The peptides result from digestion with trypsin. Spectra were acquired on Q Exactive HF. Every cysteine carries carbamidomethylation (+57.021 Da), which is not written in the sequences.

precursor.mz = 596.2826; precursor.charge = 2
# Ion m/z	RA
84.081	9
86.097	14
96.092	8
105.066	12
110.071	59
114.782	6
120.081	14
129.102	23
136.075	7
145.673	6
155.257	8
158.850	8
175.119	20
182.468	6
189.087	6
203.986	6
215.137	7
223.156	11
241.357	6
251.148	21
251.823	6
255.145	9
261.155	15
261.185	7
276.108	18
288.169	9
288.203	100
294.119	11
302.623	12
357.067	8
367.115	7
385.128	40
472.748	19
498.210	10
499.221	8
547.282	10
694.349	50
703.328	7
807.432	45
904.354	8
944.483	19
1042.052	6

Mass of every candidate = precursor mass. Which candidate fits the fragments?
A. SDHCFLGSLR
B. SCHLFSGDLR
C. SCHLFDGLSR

Candidate B. Matched b and y ions stand at 3 for A, 10 for B and 8 for C.

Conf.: very high, 99%
What each peak is: immonium L/I 86.097 | immonium H 110.071 | immonium F 120.081 | y1 175.119 | internal-HL-CO 223.156 | internal-HL 251.148 | y2 288.203 | b3-H2O 367.115 | b3 385.128 | y8++ 472.748 | b4 498.210 | y5 547.282 | y6 694.349 | y7 807.432 | b8 904.354 | y8 944.483